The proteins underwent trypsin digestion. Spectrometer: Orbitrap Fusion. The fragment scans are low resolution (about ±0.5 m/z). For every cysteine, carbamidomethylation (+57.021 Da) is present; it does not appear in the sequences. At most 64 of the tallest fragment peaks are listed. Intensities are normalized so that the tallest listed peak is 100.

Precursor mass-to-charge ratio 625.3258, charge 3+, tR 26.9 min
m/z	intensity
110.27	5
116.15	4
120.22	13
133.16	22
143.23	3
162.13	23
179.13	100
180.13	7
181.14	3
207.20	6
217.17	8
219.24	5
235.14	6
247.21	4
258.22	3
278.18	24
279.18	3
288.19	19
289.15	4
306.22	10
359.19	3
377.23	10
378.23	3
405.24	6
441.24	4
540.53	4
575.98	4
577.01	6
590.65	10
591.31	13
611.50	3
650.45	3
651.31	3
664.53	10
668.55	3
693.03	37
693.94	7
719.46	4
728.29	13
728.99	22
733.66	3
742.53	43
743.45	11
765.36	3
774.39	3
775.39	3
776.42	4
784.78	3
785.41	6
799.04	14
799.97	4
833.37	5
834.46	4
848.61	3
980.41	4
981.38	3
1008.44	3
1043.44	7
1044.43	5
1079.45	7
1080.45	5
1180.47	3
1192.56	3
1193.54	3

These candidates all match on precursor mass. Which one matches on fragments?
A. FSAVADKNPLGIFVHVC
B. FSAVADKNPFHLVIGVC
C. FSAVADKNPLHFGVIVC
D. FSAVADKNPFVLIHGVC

C, peptide FSAVADKNPLHFGVIVC. Count of matched b and y ions: 13 for A, 12 for B, 18 for C and 11 for D.

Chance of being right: 99%
Identified fragments:
  120.22 Imm-F
  179.13 y(1)
  207.20 a(2)
  217.17 b(2)-H2O
  235.14 b(2)
  278.18 y(2)
  288.19 b(3)-H2O
  306.22 b(3)
  377.23 a(4)
  405.24 b(4)
  590.65 b(11)^2
  591.31 b(6)
  664.53 b(12)^2
  693.03 b(13)^2
  719.46 b(7)
  742.53 b(14)^2
  799.04 b(15)^2
  833.37 b(8)
  848.61 b(16)^2